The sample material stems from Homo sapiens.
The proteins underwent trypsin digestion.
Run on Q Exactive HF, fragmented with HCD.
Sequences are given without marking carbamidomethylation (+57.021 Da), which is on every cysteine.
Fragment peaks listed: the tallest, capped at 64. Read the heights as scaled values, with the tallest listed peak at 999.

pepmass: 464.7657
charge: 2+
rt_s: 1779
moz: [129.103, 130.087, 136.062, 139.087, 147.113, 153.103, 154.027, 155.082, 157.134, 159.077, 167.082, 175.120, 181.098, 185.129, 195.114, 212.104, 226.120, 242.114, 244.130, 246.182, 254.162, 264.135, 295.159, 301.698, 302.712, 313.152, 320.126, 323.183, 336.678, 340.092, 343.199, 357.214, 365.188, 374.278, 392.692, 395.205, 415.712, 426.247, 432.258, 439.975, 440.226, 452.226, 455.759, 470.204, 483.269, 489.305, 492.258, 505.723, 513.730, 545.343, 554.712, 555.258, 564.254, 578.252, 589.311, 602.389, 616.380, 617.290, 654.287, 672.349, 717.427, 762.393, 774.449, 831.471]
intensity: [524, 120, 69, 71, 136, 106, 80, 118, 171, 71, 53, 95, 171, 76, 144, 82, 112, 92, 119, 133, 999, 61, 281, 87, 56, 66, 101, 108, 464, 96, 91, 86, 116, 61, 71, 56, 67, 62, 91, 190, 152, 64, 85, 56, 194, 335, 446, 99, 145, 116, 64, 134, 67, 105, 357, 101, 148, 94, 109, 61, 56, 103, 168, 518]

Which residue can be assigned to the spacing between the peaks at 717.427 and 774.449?
The spacing of 57.022 matches glycine (G), whose residue mass is 57.021.

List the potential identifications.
{"PGGTALVSAR": "99%"}

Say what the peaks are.
mz,ion
155.08,b2
175.12,y1
212.10,b3
313.15,b4
432.26,y4
455.76,parent-H2O²⁺
545.34,y5
616.38,y6
717.43,y7
774.45,y8
831.47,y9

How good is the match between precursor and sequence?
Error +3.3 ppm vs. calculated m/z 464.7642.